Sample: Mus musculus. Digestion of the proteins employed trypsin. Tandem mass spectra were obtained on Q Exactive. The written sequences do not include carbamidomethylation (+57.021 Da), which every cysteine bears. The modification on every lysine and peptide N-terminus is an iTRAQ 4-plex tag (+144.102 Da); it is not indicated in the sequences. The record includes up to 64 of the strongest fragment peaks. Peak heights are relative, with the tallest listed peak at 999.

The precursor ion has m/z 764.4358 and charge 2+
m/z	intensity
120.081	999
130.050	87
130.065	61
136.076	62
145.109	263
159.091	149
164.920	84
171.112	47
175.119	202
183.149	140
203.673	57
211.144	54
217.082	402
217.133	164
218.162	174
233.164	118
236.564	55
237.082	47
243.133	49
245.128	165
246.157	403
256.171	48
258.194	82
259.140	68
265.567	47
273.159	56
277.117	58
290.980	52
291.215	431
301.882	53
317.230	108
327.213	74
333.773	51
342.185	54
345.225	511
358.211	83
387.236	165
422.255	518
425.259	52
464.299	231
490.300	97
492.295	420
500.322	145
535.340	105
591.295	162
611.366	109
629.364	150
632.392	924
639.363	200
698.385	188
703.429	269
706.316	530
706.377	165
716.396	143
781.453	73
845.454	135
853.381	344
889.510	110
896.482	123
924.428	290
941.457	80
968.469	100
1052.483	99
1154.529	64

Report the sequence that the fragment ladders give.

Precursor at m/z 764.4358 and 2+, hence neutral mass 1526.857 Da.

y series | from C-terminus | start H2O + H+ (19.018):
y1 291.215: +272.197 = K(+144.10)
y2 422.255: +131.040 = M
y3 535.340: +113.085 = L/I
y4 632.392: +97.052 = P
y5 703.429: +71.037 = A
y6 889.510: +186.081 = W
MH+ exceeds the last y ion by 638.35, corresponding to a gap, left open

b ladder, read from the N-terminal end, beginning with a proton (1.007):
b1 246.157: +245.150 = T with the terminal +144.10
b2 345.225: +99.068 = V
b3 492.295: +147.070 = F
b4 639.363: +147.068 = F
b6 896.482: +257.119 = tentatively A + W, or E + Q, order unknown

Calculated mass 1526.856 Da; matched peptide TVFFWAPIMK. Caveat: nothing in these steps tells L from I.

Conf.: 99%
Labelled peaks:
- 120.081: immonium F
- 145.109: cleaved tag
- 159.091: immonium W
- 183.149: int. PI-CO
- 211.144: int. PI
- 218.162: a1+
- 246.157: b1+
- 291.215: y1+
- 317.230: a2+
- 327.213: b2-H2O+
- 342.185: int. PIM
- 345.225: b2+
- 422.255: y2+
- 464.299: a3+
- 492.295: b3+
- 535.340: y3+
- 611.366: a4+
- 632.392: y4+
- 639.363: b4+
- 703.429: y5+
- 889.510: y6+
- 896.482: b6+